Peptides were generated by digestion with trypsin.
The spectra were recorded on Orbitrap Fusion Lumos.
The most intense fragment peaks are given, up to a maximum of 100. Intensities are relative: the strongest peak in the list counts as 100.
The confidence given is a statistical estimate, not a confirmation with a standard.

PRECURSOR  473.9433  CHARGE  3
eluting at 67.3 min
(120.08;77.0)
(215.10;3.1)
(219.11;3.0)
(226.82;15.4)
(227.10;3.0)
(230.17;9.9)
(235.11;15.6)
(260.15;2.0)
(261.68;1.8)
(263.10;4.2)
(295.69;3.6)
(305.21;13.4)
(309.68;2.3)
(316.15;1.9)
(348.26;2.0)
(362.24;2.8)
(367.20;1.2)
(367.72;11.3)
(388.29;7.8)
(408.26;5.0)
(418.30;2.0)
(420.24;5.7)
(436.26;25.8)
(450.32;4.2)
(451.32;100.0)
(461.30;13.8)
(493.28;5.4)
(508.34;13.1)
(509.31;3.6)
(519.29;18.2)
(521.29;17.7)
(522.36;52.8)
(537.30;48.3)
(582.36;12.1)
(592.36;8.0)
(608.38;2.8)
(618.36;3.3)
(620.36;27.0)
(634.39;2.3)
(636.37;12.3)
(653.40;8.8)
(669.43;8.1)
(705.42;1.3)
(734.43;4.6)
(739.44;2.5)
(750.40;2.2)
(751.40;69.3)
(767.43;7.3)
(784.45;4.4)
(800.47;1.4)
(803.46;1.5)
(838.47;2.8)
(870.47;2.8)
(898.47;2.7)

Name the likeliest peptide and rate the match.
  (+304.21)-MTVDFAK(+304.21) [98%]

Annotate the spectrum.
451.32 y1; 120.08 imm(F); 751.40 b4; 522.36 y2; 537.30 b2; 436.26 b1; 519.29 b2-H2O; 235.11 int(DF-CO); 305.21 tag ion; 636.37 b3; 669.43 y3; 767.43 y4-NH3; 408.26 a1; 784.45 y4; 263.10 int(DF); 509.31 a2; 618.36 b3-H2O; 215.10 int(VD); 219.11 int(FA); 870.47 a5; 608.38 a3; 898.47 b5; 316.15 int(TVD); 261.68 y2++